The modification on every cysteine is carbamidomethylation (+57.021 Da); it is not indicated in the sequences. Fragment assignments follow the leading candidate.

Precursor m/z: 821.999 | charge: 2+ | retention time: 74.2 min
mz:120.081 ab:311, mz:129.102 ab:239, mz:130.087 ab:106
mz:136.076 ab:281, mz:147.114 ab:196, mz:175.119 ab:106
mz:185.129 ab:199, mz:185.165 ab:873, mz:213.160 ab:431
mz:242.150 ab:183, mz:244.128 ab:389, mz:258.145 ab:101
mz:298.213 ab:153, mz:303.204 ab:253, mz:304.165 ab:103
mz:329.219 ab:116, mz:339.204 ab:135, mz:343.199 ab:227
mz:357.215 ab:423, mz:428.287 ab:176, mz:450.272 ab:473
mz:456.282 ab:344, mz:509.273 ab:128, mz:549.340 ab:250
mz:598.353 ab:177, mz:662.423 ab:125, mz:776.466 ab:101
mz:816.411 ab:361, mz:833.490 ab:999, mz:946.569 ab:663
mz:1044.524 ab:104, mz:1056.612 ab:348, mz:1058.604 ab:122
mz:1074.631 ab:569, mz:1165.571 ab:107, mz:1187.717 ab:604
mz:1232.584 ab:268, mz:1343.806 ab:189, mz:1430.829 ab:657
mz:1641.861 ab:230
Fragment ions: [(147.114, "y1+ +K"), (303.204, "y2+ +K[+27.9949]"), (450.272, "y3+ +F"), (549.340, "y4+ +V"), (662.423, "y5+ +I"), (776.466, "y6+ +N"), (833.490, "y7+ +G"), (946.569, "y8+ +L"), (1074.631, "y9+ +Q"), (1187.717, "y10+ +L"), (1343.806, "y12+ +GV"), (1430.829, "y13+ +S"), (213.160, "b2+ +VI"), (357.215, "b4+ +SG"), (456.282, "b5+ +V"), (129.102, "y1-H2O+"), (130.087, "y1-NH3+"), (339.204, "b4-H2O+"), (185.165, "a2+"), (329.219, "a4+"), (428.287, "a5+"), (242.150, "int(LQ)"), (244.128, "int(SGV)"), (258.145, "int(ISG)"), (304.165, "int(FK[+27.9949])"), (120.081, "immonium F")]
Candidate sequences: {"VISGVLQLGNIVFK[+27.9949]K": "good"}
PTMs: formylation on K14; Matched intensity: 76%; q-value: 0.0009; Protein: Myosin-9 (MYH9, P35579); Residues: 342-356; Protein's organism: Homo sapiens; Order not shown by the fragments: V1-I2

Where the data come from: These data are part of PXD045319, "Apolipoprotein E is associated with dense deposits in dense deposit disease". The sample comes from Homo sapiens. The study compares the glomerular proteome of two forms of C3 glomerulopathy, dense deposit disease and C3 glomerulonephritis, to explain why deposits appear dense only in dense deposit disease. Glomeruli were laser-microdissected from kidney biopsies of patient cases and controls and analysed by label-free LC-MS/MS. Conditions of this sample: material: laser-microdissected glomeruli (FFPE kidney biopsy). The proteins had been digested by trypsin.